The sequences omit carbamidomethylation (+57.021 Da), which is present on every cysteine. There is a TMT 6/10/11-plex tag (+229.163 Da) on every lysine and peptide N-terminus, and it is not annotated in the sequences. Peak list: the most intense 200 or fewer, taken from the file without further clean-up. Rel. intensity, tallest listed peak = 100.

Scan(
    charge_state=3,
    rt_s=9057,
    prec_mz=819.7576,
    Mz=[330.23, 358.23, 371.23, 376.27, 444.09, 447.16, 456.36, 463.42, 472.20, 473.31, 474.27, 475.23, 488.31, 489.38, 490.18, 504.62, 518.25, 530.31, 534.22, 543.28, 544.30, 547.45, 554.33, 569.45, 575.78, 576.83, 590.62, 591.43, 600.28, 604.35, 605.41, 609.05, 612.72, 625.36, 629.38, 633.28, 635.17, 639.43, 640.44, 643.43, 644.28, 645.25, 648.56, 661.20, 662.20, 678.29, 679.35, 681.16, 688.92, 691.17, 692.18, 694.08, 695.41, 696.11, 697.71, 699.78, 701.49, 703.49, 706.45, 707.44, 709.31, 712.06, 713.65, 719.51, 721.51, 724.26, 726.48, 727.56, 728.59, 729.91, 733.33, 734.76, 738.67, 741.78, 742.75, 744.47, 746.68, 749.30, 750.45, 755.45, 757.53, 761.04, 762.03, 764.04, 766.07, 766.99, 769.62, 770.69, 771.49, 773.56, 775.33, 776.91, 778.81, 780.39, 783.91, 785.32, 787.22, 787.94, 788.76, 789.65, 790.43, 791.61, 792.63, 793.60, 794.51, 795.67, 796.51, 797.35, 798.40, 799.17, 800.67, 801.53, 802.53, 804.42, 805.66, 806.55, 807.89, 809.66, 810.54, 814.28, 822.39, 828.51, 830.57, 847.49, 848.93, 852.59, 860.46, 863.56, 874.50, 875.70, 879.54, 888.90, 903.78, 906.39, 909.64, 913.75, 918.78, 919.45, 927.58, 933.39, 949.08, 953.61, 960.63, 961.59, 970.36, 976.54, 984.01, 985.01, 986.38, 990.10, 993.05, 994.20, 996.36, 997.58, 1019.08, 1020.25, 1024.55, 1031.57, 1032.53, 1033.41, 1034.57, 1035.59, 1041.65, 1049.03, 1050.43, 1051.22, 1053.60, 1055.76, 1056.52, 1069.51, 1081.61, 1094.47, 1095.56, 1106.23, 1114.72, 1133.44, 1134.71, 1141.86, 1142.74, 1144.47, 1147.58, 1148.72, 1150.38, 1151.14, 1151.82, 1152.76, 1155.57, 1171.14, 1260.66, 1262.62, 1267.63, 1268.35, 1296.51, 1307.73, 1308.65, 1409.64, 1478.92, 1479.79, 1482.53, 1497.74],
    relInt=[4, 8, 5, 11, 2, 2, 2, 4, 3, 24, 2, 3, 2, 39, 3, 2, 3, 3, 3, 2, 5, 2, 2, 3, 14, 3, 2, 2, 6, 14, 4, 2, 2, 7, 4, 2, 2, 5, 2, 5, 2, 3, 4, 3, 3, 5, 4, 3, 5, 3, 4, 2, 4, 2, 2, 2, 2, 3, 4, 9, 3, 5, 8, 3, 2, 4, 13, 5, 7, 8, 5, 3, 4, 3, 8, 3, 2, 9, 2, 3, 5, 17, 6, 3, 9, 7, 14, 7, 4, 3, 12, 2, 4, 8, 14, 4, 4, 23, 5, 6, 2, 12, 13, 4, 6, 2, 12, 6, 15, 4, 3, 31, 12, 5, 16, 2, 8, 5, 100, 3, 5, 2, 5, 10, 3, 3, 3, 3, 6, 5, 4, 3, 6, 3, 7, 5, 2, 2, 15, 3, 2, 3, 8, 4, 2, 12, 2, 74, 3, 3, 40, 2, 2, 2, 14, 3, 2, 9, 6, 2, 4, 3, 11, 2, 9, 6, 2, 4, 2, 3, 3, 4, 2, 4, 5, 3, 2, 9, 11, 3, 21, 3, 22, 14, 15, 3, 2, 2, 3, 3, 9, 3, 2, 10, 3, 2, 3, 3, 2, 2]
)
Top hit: QDAYDGRDYIALNEDLK
Probability correct: 0.99
Monoisotopic mass: 2456.2589 Da | Intensity explained: 28% | Backbone bonds with an ion: 13 of 16 | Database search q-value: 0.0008
Ions assigned: 376.27 (y1) | 473.31 (b2) | 474.27 (b2 13C) | 489.38 (y2) | 490.18 (y2 13C) | 544.30 (b3) | 575.78 (b8²⁺) | 604.35 (y3) | 605.41 (y3 13C) | 707.44 (b4) | 713.65 (b10²⁺) | 733.33 (y4) | 749.30 (b11²⁺) | 822.39 (b5) | 847.49 (y5) | 927.58 (b14²⁺) | 960.63 (y6) | 961.59 (y6 13C) | 985.01 (b15²⁺) | 993.05 (y15²⁺) | 1031.57 (y7) | 1032.53 (y7 13C) | 1041.65 (b16²⁺ or y16-H2O²⁺) | 1050.43 (y16²⁺) | 1150.38 (b8) | 1307.73 (y9) | 1308.65 (y9 13C) | 1497.74 (b11)

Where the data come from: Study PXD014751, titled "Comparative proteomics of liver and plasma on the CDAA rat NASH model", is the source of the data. Species sampled: Rattus norvegicus. Experimental condition: strain: Han Wistar (RjHan:WI); time: 12 weeks on diet; diet: CDAA and CSAA animals mixed in one TMT plex. Enzyme used for proteolysis: trypsin. The fragmentation method was CID, and the measurements were made on Orbitrap Fusion Lumos. MS2 resolution: low (0.5 m/z tolerance).